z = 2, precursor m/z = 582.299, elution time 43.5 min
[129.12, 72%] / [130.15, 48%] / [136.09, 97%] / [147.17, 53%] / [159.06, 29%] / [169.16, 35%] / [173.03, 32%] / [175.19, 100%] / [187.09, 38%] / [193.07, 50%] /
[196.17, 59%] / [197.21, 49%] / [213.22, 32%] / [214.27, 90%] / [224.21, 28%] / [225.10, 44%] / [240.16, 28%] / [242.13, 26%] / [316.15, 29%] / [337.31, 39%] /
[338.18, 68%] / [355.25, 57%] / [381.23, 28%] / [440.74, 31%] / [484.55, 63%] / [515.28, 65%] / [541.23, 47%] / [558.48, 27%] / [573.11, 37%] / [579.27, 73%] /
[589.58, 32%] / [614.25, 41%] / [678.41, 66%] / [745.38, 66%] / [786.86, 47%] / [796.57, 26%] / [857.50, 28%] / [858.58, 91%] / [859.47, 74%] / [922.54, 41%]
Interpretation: QLLMVAGM[Oxidation]ER
Posterior probability: 0.99
Other possibilities: none found
Modifications: oxidation on M8
Elemental formula: C48H86N14O15S2
Monoisotopic mass: 1162.5839 Da
Matched intensity: 28%
Bond coverage: 5 of 9
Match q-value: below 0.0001
Order not shown by the fragments: Q1-L2, A6-E9
Fragment assignments:
[129.12, 72%] "none" / [130.15, 48%] "none" / [136.09, 97%] "none" / [147.17, 53%] "none" / [159.06, 29%] "none" / [169.16, 35%] "none" / [173.03, 32%] "none" / [175.19, 100%] "y(1)" / [187.09, 38%] "none" / [193.07, 50%] "none" /
[196.17, 59%] "none" / [197.21, 49%] "none" / [213.22, 32%] "none" / [214.27, 90%] "a(2)" / [224.21, 28%] "b(2)-H2O" / [225.10, 44%] "none" / [240.16, 28%] "none" / [242.13, 26%] "b(2)" / [316.15, 29%] "none" / [337.31, 39%] "b(3)-H2O" /
[338.18, 68%] "none" / [355.25, 57%] "b(3)" / [381.23, 28%] "none" / [440.74, 31%] "none" / [484.55, 63%] "none" / [515.28, 65%] "none" / [541.23, 47%] "none" / [558.48, 27%] "none" / [573.11, 37%] "precursor-H2O^2" / [579.27, 73%] "y(5)" /
[589.58, 32%] "none" / [614.25, 41%] "none" / [678.41, 66%] "y(6)" / [745.38, 66%] "none" / [786.86, 47%] "none" / [796.57, 26%] "none" / [857.50, 28%] "none" / [858.58, 91%] "none" / [859.47, 74%] "none" / [922.54, 41%] "y(8)"

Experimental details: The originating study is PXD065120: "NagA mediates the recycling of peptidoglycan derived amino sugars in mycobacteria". Source species: Mycolicibacterium smegmatis. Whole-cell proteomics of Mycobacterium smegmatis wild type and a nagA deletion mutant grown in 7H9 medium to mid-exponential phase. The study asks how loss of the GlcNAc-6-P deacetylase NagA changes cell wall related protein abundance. Sample conditions: material: whole cells; medium: Middlebrook 7H9; time: mid-exponential phase (OD600 0.8); genotype: wild type. Cleavage enzyme: trypsin. Measurements were performed with Orbitrap Fusion as the instrument. Fragment m/z values are accurate only to about 0.5.